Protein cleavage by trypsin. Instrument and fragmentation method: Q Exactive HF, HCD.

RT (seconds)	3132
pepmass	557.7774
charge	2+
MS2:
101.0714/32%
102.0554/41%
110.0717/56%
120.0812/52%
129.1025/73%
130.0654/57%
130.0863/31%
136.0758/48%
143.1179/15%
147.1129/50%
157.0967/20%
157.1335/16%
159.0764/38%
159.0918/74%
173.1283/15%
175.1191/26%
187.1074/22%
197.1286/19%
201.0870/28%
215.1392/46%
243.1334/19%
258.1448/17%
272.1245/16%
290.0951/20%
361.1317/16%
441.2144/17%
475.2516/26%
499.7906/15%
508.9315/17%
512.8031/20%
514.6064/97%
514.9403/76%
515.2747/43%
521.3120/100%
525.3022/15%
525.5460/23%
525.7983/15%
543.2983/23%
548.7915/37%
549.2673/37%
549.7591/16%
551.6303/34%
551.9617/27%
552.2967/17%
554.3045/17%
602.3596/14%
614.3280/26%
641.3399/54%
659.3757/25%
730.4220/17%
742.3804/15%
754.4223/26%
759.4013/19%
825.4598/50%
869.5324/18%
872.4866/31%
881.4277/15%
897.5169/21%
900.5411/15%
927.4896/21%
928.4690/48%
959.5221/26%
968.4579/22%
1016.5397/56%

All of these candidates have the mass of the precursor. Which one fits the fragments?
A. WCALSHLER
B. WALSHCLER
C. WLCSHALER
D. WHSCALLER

WCALSHLER, labeled A. b and y ion matches: 8 for A, 2 for B, 2 for C and 2 for D.

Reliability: 99%
Fragment ions:
102.0554	imm(E)
110.0717	imm(H)
159.0918	imm(W)
175.1191	y1
290.0951	b2
361.1317	b3
549.2673	prec-NH3++
554.3045	y4
641.3399	y5
754.4223	y6
825.4598	y7
928.4690	y8